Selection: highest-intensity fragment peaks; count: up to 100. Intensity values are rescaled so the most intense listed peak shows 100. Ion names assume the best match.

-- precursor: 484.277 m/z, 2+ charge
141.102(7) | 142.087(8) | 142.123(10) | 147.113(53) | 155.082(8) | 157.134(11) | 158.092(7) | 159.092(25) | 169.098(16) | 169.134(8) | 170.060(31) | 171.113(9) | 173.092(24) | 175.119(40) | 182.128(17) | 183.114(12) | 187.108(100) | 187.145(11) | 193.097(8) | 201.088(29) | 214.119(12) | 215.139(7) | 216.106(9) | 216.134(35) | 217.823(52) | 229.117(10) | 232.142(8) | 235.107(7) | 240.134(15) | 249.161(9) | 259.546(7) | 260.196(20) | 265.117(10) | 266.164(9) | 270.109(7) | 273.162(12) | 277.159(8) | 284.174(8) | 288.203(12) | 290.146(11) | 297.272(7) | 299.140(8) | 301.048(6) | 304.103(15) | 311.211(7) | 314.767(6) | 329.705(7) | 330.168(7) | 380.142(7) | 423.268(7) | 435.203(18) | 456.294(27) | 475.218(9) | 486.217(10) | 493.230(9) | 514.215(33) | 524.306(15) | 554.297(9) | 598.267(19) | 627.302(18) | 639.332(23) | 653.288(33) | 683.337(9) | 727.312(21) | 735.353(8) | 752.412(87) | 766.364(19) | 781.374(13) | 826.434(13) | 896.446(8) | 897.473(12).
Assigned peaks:
ion	m/z
y1 +K	147.11
y2 +L	260.20
y4 +TY	524.31
y5 +D	639.33
y6 +I	752.41
b2 +SK	216.13
b3-18	311.21
IDT internal	330.17
DTY internal	380.14
IDTY internal	493.23
Proposed peptides:
* SKIDTYLK | firm
Mods: none
Molecular formula: C44H74N10O14
Theoretical neutral mass: 966.5386 Da
Intensity explained: 22%
Bond coverage: 5 of 7
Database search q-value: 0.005
Measured neutral mass: 966.539 Da
Cleavage: one end was not made by the enzyme

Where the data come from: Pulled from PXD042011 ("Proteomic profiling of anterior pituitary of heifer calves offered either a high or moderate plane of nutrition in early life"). The sample analysed here came from Bos taurus. The sample: material: anterior pituitary; time: 21 weeks of age. The proteins underwent trypsin digestion. Data were collected with HCD fragmentation on Q Exactive HF.